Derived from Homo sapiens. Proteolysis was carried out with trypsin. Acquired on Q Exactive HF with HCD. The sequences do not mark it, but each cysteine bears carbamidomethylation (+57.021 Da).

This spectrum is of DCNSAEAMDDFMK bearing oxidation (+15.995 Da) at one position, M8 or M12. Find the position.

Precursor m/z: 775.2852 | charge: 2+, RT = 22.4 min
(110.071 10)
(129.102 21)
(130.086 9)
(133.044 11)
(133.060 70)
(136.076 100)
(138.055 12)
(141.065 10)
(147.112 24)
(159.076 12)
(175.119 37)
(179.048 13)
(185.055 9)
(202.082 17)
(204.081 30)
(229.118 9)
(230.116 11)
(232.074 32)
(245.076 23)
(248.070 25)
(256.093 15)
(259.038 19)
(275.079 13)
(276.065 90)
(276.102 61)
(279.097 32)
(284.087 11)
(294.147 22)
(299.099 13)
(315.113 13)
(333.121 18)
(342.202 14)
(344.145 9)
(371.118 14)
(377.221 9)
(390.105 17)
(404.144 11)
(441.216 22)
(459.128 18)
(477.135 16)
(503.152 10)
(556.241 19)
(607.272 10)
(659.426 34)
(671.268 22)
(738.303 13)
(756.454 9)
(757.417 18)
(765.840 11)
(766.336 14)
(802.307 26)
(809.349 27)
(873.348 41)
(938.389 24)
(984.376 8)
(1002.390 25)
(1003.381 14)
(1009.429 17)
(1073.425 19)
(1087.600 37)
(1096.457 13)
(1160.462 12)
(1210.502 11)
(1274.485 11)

The modification is on M12: DCNSAEAMDDFM[+15.9949]K. The ions y2 at 294.147, y3 at 441.216 and y5 at 671.268 fit M12 and not M8.

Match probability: 0.99
Fragment ions:
129.102 → y1-18
130.086 → y1-17
133.044 → imm. C(cam)
147.112 → y1
248.070 → a2
276.065 → b2
294.147 → y2
390.105 → b3
441.216 → y3
459.128 → b4-18
477.135 → b4
556.241 → y4
607.272 → y5-64
671.268 → y5
802.307 → y6
809.349 → y7-64
873.348 → y7
938.389 → y8-64
984.376 → y8-18
1002.390 → y8
1009.429 → y9-64
1073.425 → y9
1096.457 → y10-64
1160.462 → y10
1210.502 → y11-64
1274.485 → y11